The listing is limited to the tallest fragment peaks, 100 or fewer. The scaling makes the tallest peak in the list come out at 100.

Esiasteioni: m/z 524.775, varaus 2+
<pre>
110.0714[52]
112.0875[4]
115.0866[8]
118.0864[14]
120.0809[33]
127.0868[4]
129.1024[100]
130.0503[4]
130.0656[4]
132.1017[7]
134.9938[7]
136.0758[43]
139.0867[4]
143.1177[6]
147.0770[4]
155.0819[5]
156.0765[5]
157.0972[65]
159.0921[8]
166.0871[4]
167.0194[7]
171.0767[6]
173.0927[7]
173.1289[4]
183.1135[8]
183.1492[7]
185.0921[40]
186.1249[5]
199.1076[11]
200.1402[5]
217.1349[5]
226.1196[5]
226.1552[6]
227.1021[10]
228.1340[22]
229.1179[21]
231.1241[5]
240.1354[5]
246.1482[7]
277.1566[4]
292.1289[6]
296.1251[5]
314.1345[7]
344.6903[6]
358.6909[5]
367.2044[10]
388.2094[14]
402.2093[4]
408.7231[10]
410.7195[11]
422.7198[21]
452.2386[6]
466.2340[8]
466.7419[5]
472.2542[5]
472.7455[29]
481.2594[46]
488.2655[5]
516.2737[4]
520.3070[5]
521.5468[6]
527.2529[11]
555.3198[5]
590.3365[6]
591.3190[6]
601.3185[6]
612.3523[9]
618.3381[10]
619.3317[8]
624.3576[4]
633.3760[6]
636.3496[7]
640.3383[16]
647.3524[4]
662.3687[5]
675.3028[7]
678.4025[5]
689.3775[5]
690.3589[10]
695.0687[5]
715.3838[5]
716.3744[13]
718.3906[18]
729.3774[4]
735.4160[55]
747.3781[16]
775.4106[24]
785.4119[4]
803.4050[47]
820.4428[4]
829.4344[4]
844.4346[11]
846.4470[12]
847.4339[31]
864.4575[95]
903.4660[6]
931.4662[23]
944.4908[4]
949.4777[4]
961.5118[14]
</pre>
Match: SPEGRLYQV
Confidence: very high, 99%
Could also be: none
Chemical formula: C46H73N13O15
Calculated monoisotopic mass: 1047.5349 Da
Bonds covered: 8 of 8
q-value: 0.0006
Marked peaks: 112.0875 = imm(R-NH3), 118.0864 = y1, 136.0758 = imm(Y), 157.0972 = a2, 185.0921 = b2, 199.1076 = int. PE-CO, 227.1021 = int. PE, 228.1340 = y2-H2O, 229.1179 = y2-NH3, 246.1482 = y2, 277.1566 = int. LY, 292.1289 = int. YQ, 296.1251 = b3-H2O, 314.1345 = b3, 402.2093 = b7++, 466.2340 = b8++, 472.2542 = y8-H2O++, 472.7455 = y8-NH3++, 481.2594 = y8++, 527.2529 = b5, 640.3383 = b6, 678.4025 = y5, 716.3744 = int. PEGRLY, 718.3906 = y6-NH3, 735.4160 = y6, 775.4106 = a7, 803.4050 = b7, 846.4470 = y7-H2O, 847.4339 = y7-NH3, 864.4575 = y7, 903.4660 = a8, 931.4662 = b8, 944.4908 = y8-NH3, 961.5118 = y8

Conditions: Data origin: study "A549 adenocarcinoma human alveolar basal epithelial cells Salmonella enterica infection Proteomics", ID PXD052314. The study covers Escherichia coli and Homo sapiens. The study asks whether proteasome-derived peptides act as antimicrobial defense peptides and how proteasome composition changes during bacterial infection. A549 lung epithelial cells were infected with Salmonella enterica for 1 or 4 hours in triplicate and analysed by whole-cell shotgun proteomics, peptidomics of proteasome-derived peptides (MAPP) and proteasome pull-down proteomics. Experimental condition: strain: A549; material: cells. Peptides analyzed as is, no protease digest. The instrument in this experiment was Orbitrap Exploris 480; ions were fragmented by HCD.